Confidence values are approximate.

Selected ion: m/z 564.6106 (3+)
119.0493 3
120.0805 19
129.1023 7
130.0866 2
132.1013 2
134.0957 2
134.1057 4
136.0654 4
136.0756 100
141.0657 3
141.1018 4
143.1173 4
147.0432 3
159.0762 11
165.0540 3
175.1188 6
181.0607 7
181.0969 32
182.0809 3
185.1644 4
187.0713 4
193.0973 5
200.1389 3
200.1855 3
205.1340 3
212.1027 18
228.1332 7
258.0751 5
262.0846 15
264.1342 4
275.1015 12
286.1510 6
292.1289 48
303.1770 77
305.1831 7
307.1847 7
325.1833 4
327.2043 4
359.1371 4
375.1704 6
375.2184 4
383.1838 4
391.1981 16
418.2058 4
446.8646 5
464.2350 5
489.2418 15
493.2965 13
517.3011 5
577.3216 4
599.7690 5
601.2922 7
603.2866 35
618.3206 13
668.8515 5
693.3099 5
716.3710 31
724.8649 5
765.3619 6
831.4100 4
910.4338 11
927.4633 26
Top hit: YQVLNM[Oxidation]PNLNADQR
Estimated confidence: secure
Modifications: oxidation on M6
Formula: C71H114N22O24S
Theoretical neutral mass: 1690.8097 Da
Precursor mass error: +0.2 ppm
Share of listed intensity explained: 71%
Precursor neutral mass: 1690.810 Da
Residues the ladder does not order: Y1-Q2, L4-N5, P7-N8
Fragment matches: 175.1188: y1, 303.1770: y2, 418.2058: y3, 489.2418: y4, 603.2866: y5, 716.3710: y6, 927.4633: y8, 464.2350: y8^2, 292.1289: b2, 391.1981: b3, 618.3206: b5, 765.3619: b6, 286.1510: y2-NH3, 910.4338: y8-NH3, 275.1015: b2-NH3, 601.2922: b5-NH3, 264.1342: a2, 159.0762: internal-AD-CO, 187.0713: internal-AD, 200.1389: internal-QV-CO, 212.1027: internal-PN, 228.1332: internal-QV, 262.0846: internal-NM[Oxidation], 327.2043: internal-VLN, 359.1371: internal-NM[Oxidation]P, 375.1704: internal-LNM[Oxidation], 136.0756: Imm-Y

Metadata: Upf1 or IgG immunoprecipitation, on-bead then in-solution trypsin digestion, 18O/16O labelling (Upf1 heavy, IgG light), mixing, SCX StageTip; nanoLC C18 60-min gradient, Q Exactive positive mode, Top-12 DDA. Sample details: organism: Rattus norvegicus; strain: PC12; material: cells; treatment: none (naive); extract: immunoprecipitate, on-bead tryptic digest; mixed pair: Upf1 IP (heavy 18O) and IgG control IP (light 16O). Peptides were generated by digestion with trypsin. Fragmentation was carried out by HCD, with Q Exactive as the instrument.